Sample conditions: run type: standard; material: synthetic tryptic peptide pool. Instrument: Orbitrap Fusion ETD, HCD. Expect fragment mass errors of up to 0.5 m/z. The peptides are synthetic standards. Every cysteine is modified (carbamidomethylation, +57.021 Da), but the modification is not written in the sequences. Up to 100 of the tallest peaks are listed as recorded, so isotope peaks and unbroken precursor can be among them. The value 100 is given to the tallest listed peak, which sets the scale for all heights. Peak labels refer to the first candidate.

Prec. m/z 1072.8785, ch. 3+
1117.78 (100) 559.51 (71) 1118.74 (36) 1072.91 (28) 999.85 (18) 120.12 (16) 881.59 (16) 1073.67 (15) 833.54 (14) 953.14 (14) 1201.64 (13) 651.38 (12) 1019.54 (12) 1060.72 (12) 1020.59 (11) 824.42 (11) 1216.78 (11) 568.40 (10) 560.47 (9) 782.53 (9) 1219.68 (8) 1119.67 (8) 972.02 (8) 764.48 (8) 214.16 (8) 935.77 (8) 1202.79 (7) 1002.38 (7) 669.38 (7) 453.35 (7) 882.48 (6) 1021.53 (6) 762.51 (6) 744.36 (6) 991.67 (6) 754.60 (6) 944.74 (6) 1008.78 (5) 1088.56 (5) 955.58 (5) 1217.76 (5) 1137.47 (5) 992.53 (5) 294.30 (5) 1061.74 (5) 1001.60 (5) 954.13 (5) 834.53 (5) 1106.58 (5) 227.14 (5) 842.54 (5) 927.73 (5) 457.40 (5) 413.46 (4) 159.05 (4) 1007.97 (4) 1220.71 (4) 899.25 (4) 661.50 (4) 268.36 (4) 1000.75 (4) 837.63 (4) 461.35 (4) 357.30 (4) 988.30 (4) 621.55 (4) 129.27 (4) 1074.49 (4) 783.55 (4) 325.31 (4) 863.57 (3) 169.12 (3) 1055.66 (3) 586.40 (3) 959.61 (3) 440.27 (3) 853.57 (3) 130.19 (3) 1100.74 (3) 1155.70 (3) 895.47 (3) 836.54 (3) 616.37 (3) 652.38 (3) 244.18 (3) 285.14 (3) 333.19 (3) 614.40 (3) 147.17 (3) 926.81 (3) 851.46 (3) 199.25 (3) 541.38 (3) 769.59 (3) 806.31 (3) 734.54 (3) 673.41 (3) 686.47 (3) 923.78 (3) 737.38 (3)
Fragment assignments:
285.14,b2
457.40,b4
461.35,y4
559.51,y10^2
586.40,b5-H2O
661.50,y6
673.41,b6-H2O
762.51,b7
824.42,y7
833.54,b8
834.53,b8 M+1
837.63,y15^2
999.85,y19^2
1019.54,b9
1106.58,b10
1117.78,y10
1118.74,y10 M+1
1201.64,b11-H2O
1202.79,b11-H2O M+1
1216.78,y11
1217.76,y11 M+1
1219.68,b11
1220.71,b11 M+1
Match: M[+15.9949]HATFSAAWSLPGLGQDTLVPPVYTVSQAR
Confidence: 99%
Intensity explained: 45% | Backbone bonds with an ion: 13 of 29 | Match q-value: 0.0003 | Stretches of unproven order: M1-H2, A3-T4, F5-A7, P12-G15, Q16-L19, P21-V23, T25-V26, S27-R30